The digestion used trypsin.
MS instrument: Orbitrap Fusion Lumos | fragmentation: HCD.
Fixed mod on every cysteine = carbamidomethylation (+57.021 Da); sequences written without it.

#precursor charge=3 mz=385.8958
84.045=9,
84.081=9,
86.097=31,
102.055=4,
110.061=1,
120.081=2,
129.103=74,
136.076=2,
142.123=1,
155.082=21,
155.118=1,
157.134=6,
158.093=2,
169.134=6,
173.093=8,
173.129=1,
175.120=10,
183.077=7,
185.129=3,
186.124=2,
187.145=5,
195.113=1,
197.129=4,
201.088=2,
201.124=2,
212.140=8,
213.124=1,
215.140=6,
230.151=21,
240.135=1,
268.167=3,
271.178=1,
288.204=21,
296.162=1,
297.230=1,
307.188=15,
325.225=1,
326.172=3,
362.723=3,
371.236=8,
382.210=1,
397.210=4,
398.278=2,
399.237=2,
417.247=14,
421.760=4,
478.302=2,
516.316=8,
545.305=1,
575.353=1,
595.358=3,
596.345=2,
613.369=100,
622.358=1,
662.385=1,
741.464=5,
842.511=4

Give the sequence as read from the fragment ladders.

Precursor (3+) at m/z 385.8958: neutral mass 1154.666 Da.

y series | from C-terminus | start H2O + H+ (19.018):
y1 175.120: +156.102 = R
y2 288.204: +113.084 = L/I
y3 417.247: +129.043 = E
y4 516.316: +99.069 = V
y5 613.369: +97.053 = P
y6 741.464: +128.095 = K
y7 842.511: +101.047 = T
Last y ion to MH+: 313.16 = a gap of unknown composition

So far the sequence reads [gap 313.16]TKPVELR, with masses in place of the unread parts. Read L as L or I.

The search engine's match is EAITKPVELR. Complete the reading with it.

313.16: EAI, 313.164 by calculation
Peptide mass: 1154.666 Da (calculated).

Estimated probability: 99%
Peak identities: 175.12 (y1), 288.20 (y2), 417.25 (y3), 516.32 (y4), 613.37 (y5), 307.19 (y5²⁺), 741.46 (y6), 371.24 (y6²⁺), 842.51 (y7), 421.76 (y7²⁺), 478.30 (y8²⁺), 201.09 (b2), 158.09 (y1-NH3), 271.18 (y2-NH3), 399.24 (y3-H2O), 595.36 (y5-H2O), 596.35 (y5-NH3), 362.72 (y6-NH3²⁺), 183.08 (b2-H2O), 296.16 (b3-H2O), 397.21 (b4-H2O), 622.36 (b6-H2O), 102.06 (a1), 173.09 (a2), 157.13 (int AI-CO), 169.13 (int PV-CO), 185.13 (int AI), 187.15 (int IT-CO), 197.13 (int PV), 212.14 (int TK-H2O), 215.14 (int IT), 230.15 (int TK), 325.23 (int KPV), 326.17 (int PVE), 84.05 (Imm-E-H2O), 84.08 (Imm-K-NH3), 86.10 (Imm-L/I)